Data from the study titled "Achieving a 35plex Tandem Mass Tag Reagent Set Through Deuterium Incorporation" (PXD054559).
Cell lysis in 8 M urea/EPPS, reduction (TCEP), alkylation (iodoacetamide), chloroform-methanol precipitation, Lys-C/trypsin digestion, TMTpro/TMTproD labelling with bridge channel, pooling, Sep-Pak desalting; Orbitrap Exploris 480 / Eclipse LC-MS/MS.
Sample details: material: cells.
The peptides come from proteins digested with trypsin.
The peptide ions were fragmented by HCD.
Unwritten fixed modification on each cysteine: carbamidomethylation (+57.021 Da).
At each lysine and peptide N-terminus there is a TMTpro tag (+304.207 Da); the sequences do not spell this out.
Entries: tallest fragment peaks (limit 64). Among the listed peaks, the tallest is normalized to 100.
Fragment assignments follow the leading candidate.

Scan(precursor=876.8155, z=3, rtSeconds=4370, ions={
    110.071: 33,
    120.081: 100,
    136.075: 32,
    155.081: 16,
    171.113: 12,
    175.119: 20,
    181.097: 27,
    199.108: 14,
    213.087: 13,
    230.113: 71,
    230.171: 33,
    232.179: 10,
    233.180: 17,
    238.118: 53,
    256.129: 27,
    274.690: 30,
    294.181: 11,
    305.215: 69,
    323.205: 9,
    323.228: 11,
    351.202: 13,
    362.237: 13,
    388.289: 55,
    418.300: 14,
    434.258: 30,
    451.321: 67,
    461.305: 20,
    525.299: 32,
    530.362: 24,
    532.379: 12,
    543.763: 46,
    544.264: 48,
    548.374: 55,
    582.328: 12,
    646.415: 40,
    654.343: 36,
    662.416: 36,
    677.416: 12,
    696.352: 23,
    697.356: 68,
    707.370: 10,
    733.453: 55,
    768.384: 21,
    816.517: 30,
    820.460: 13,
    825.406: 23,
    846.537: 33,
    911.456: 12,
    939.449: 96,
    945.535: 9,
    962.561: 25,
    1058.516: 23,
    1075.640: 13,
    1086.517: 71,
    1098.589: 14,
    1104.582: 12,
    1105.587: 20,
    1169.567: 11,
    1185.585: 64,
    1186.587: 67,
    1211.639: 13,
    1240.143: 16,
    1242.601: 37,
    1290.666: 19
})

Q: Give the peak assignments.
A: y2 +PN at 230.113, y3 +K at 662.416, y6 +SNV at 962.561, y7 +I at 1075.640, b1 +G at 362.237, b2 +Y at 525.299, b3 +E at 654.343, b4 +N at 768.384, b5 +G at 825.406, b6 +N at 939.449, b7 +F at 1086.517, b8 +V at 1185.585, b9 +G at 1242.601, y2-NH3 at 213.087, y6-NH3 at 945.535, a6 at 911.456, a7 at 1058.516, internal GPT-H2O at 238.118, internal GPT at 256.129, internal SNVK at 733.453, immonium F at 120.081, immonium Y at 136.075, cleaved tag at 305.215, b8 isotope at 1186.587

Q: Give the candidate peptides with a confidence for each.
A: GYENGNFVGPTIISNVKPN
Estimated confidence: 0.99
Other contenders: none